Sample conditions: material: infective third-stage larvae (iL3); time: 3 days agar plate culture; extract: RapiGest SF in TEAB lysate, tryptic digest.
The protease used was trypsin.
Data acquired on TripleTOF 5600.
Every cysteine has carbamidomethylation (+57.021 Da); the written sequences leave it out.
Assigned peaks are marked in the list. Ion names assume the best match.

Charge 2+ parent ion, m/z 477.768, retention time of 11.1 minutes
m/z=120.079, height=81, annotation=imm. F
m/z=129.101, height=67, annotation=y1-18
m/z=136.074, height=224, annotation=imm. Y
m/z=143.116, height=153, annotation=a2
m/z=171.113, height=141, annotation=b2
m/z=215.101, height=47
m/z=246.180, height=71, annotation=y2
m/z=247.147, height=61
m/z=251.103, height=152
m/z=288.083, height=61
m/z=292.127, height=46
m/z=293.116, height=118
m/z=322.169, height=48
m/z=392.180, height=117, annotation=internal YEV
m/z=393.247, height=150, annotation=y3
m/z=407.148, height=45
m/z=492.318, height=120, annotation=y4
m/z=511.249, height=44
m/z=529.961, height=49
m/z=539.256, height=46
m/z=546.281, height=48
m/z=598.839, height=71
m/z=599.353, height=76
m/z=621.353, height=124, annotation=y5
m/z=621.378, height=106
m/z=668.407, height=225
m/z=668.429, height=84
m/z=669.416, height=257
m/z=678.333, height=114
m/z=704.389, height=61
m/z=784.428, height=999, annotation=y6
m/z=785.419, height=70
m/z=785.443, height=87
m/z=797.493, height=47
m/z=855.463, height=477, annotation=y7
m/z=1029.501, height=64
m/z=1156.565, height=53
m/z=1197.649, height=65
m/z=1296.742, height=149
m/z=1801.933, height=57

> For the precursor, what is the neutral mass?
Neutral mass = 2 × (m/z − 1.00728) = 953.521 Da.

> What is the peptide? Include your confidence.
VAYEVFVK, 0.99

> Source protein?
ADF-H domain-containing protein (A0A0K0DY25), residues 60 to 67.

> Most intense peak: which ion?
You are looking at y6 at m/z 784.428, which corresponds to the last 6 residues (YEVFVK), charge 1+.